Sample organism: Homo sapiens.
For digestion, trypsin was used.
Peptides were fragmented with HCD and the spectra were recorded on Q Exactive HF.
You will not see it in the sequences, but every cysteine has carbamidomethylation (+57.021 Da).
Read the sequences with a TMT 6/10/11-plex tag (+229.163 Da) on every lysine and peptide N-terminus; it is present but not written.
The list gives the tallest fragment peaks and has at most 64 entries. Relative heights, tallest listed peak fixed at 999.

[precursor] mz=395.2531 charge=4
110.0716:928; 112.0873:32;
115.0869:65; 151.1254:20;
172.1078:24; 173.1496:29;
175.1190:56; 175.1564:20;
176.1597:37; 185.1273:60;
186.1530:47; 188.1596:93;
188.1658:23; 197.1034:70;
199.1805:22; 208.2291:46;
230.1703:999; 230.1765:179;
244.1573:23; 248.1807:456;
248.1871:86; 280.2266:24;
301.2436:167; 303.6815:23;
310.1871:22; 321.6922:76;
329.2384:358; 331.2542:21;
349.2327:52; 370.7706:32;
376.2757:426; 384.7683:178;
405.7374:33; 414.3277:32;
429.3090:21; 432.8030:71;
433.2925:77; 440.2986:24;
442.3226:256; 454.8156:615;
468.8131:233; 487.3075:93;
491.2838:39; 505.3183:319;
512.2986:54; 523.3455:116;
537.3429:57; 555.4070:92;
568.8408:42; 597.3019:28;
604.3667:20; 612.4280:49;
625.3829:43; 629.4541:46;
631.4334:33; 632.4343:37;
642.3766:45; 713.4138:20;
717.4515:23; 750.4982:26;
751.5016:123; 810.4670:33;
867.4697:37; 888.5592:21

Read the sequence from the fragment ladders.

The precursor at m/z 395.2531 with charge 4+ has a neutral mass of 1576.983 Da.

For the y series, read from the C-terminus and start from water plus a proton (19.018):
y1 376.2757: +357.2579 = K(+229.16)
y2 505.3183: +129.0426 = E
y3 642.3766: +137.0583 = H
y4 713.4138: +71.0372 = A
y5 810.4670: +97.0532 = P
Going from the last y ion to the whole peptide (MH+): 767.52 = a gap, not read here

We read the b series from the N-terminus, starting from a proton (1.007):
b1 329.2384: +328.2311 = V with the terminal +229.16
b2 442.3226: +113.0842 = L/I
b3 555.4070: +113.0844 = L/I
b4 612.4280: +57.0210 = G

Between the cleavages of b 612.4280 and y 810.4670, by the precursor mass: 156.10 = R

The peptide matched here is VLLGRPAHEK; its mass is calculated as 1576.982 Da. Telling L from I takes more than these masses.

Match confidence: confident, 99%
Annotated peaks:
376.2757 y1
505.3183 y2
642.3766 y3
321.6922 y3^2
713.4138 y4
810.4670 y5
405.7374 y5^2
512.2986 y7^2
568.8408 y8^2
625.3829 y9^2
329.2384 b1
442.3226 b2
555.4070 b3
612.4280 b4
384.7683 b5^2
433.2925 b6^2
468.8131 b7^2
537.3429 b8^2
487.3075 y2-H2O
244.1573 y2-H2O^2
751.5016 b5-NH3
301.2436 a1
414.3277 a2
440.2986 int. LLGR
110.0716 imm(H)
112.0873 imm(R-NH3)
230.1703 intact tag